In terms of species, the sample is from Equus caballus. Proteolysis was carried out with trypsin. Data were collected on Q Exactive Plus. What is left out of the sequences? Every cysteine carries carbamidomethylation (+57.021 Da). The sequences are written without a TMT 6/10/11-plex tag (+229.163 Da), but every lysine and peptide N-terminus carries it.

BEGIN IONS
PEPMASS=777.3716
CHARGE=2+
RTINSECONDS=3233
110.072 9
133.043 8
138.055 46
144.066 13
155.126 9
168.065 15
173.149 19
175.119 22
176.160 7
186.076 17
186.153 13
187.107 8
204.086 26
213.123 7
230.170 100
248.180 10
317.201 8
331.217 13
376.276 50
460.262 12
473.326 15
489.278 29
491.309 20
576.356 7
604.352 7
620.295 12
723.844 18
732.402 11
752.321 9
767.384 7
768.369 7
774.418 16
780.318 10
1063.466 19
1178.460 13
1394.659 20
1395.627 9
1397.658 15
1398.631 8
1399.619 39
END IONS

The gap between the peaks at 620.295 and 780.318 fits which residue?
With a residue mass of 160.031, cysteine (C) with carbamidomethylation matches the gap of 160.023.

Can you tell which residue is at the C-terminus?
Lysine (K)

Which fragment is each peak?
[(230.170, "cleaved tag"), (376.276, "y1"), (491.309, "y2"), (774.418, "y5"), (331.217, "b1"), (1178.460, "b8"), (620.295, "b3"), (460.262, "b2"), (780.318, "b4"), (752.321, "a4"), (133.043, "Imm-C(cam)"), (768.369, "parent-H2O²⁺")]

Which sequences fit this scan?
TECCPADDK (0.99)

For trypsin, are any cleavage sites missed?
No.

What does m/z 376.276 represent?
m/z 376.276 represents y1, namely the last residue (K), charge 1+.